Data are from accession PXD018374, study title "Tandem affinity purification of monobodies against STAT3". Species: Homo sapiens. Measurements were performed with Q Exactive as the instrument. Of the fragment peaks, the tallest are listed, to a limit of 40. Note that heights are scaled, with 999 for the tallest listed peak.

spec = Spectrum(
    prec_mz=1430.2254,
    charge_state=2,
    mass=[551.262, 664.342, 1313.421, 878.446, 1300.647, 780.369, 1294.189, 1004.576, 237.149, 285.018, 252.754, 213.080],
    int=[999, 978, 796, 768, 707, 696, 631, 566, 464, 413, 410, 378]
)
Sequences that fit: none found